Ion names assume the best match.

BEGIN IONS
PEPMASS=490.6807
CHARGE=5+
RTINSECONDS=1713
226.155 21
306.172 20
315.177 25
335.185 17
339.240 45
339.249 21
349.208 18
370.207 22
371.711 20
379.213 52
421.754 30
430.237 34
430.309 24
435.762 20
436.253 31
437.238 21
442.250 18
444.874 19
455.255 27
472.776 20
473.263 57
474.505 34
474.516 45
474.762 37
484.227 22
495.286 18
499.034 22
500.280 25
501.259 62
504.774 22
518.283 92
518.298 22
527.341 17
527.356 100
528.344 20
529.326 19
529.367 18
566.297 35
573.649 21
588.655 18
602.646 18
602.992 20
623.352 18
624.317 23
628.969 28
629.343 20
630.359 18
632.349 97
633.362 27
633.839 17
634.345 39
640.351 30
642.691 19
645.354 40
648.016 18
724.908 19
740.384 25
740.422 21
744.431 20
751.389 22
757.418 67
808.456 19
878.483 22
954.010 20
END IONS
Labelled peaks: 430.31 (y4) | 527.36 (y5) | 315.18 (b3) | 501.26 (b4) | 629.34 (b5) | 757.42 (b7) | 379.21 (b7++) | 566.30 (b11++) | 484.23 (b4-NH3) | 306.17 (b5-H2O++) | 740.38 (b7-NH3) | 370.21 (b7-H2O++) | 500.28 (b9-H2O++) | 473.26 (a4) | 339.24 (PKL internal)
Sequence: GRTWKGAIFGGFKSKDSVPKLVA
P(correct): 0.90
PTMs: none
Molecular formula: C114H181N31O29
Error: +1.2 ppm
Explained intensity: 32%
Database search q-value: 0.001
Measured neutral mass: 2448.367 Da

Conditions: The sample under study is from Mus musculus. Sample conditions: material: liver; extract: endogenous peptide extract. The analysis was done without digesting the sample with a protease. MS used: timsTOF HT.